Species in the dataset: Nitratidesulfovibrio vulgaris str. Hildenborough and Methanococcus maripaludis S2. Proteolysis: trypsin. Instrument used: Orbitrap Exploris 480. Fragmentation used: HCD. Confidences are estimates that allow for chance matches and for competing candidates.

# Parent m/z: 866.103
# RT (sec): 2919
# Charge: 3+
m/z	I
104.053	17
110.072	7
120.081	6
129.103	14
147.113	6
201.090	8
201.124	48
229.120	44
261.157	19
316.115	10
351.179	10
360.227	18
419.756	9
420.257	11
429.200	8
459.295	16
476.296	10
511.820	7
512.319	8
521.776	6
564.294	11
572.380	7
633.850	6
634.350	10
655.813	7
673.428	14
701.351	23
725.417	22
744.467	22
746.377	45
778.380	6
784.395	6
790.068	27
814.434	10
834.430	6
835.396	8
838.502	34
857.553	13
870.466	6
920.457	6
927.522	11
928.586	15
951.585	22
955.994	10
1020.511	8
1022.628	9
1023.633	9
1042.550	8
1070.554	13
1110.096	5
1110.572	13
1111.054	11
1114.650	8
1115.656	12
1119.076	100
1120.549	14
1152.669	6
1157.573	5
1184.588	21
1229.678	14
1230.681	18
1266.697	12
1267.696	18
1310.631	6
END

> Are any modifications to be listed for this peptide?
No, none.

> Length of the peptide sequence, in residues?
Residues: 22.

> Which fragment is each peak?
1119.076 → y19(2+)
201.124 → a2
229.120 → b2
790.068 → y20(3+)
701.351 → y6
1184.588 → y20(2+)
104.053 → immonium M
1110.572 → y19-NH3(2+)
1070.554 → y18(2+)
927.522 → y8
564.294 → y5
955.994 → y16(2+)
814.434 → y7
351.179 → y6(2+)
835.396 → b14(2+)
1042.550 → y9
110.072 → immonium H
521.776 → y9(2+)
920.457 → y15(2+)
120.081 → immonium F
1157.573 → y10

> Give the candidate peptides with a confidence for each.
DIMPTQAFRHELDDLLHNFAGR, probability 0.99
Looks chimeric with: MQRPLVIIAEDVDGEALATLVVNK (3+), giving y1 147.113, y2 261.157, y3 360.227, y4 459.295, y5 572.380, y6 673.428, b6 725.417, y7 744.467, b7 838.502, y8 857.553, y9 928.586, b8 951.585, b9 1022.628, y11 1114.650, y12 1229.678, b11 1266.697